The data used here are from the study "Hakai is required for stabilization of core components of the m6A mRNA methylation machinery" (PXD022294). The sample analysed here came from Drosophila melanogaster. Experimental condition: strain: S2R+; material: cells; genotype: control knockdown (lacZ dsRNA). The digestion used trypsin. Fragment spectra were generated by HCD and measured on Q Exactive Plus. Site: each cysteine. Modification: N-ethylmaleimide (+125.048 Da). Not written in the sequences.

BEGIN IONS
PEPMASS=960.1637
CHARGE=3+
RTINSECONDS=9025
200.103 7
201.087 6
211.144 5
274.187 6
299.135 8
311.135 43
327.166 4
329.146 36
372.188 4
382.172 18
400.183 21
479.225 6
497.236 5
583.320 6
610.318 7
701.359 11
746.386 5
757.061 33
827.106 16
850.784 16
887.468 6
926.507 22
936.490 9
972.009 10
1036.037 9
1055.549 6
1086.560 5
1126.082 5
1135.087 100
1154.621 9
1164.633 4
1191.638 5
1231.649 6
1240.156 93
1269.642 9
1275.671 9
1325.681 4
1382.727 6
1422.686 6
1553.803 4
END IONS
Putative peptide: EAQAPLPTQASTSTLLDVEPKPSNEVR (prob. 0.99)
Elemental formula: C123H204N34O45; Error: -0.9 ppm; Bond coverage: 15 of 26; Order not shown by the fragments: E1-A2, A10-L15, P20-K21, P22-E25, V26-R27
Assignments: 274.187: y2; 701.359: y6; 926.507: y8; 1055.549: y9; 1154.621: y10; 1269.642: y11; 1382.727: y12; 972.009: y18^2; 1036.037: y19^2; 1086.560: y20^2; 1135.087: y21^2; 1191.638: y22^2; 1240.156: y23^2; 1275.671: y24^2; 850.784: y24^3; 201.087: b2; 329.146: b3; 400.183: b4; 497.236: b5; 610.318: b6; 1126.082: y21-18^2; 1231.649: y23-17^2; 311.135: b3-18; 382.172: b4-18; 479.225: b5-18; 372.188: a4; 200.103: internal-AQ; 211.144: internal-PL; 299.135: internal-PSN; 327.166: internal-PTQ